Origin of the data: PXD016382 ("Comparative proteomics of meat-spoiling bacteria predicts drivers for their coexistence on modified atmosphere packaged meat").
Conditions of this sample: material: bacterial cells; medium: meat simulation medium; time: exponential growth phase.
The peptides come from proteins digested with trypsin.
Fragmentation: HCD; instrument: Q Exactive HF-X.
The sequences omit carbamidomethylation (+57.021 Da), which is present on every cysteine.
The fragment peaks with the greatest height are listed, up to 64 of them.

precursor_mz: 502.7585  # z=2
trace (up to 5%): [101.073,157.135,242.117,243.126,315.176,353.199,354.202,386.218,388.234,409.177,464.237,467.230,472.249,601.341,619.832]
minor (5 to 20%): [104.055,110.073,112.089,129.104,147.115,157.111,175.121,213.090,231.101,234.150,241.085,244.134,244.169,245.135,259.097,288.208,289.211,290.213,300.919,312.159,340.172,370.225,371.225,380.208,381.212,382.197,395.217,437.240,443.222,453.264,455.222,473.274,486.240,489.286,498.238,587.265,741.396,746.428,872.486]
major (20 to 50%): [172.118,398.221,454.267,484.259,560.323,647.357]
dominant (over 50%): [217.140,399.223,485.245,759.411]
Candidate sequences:
1. EEVSATNVR	95%
Elemental formula: C40H69N13O17; Explained intensity: 19%; Backbone bonds with an ion: 6 of 8
Assigned peaks: 112.09 is R-NH3 immonium | 157.11 is y1-H2O | 175.12 is y1 | 231.10 is a2 | 241.09 is b2-H2O | 259.10 is b2 | 315.18 is y6-H2O^2 | 370.23 is y3-H2O | 388.23 is y3 | 489.29 is y4 | 560.32 is y5 | 647.36 is y6 | 746.43 is y7